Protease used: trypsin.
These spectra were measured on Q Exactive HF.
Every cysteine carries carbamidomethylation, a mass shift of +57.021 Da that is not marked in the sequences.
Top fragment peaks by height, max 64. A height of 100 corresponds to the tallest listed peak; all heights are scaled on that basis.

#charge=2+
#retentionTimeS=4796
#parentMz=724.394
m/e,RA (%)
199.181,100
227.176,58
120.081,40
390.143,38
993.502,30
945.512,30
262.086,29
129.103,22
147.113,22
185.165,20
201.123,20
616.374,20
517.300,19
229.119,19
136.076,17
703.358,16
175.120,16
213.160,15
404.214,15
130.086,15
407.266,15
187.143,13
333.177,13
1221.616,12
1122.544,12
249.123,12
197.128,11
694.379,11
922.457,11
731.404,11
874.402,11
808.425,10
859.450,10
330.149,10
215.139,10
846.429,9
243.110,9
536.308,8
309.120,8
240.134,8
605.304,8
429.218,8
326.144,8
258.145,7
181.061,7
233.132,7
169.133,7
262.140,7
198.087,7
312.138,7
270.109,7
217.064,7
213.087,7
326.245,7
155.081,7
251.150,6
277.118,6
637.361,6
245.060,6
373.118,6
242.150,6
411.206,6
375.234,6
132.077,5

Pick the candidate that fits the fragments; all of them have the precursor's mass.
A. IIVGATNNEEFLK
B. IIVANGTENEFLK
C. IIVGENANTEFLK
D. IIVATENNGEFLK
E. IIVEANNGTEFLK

IIVEANNGTEFLK, choice E. Looking at matched b and y ions, we get 7 for A, 7 for B, 8 for C, 8 for D and 12 for E.

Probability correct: 0.99
Assignments:
ion	m/z
Imm-F	120.081
y1-H2O	129.103
y1-NH3	130.086
y1	147.113
a2	199.181
b2	227.176
b3	326.245
y3	407.266
y4	536.308
y5	637.361
y6	694.379
y7	808.425
y8	922.457
y9	993.502
y10	1122.544
y11	1221.616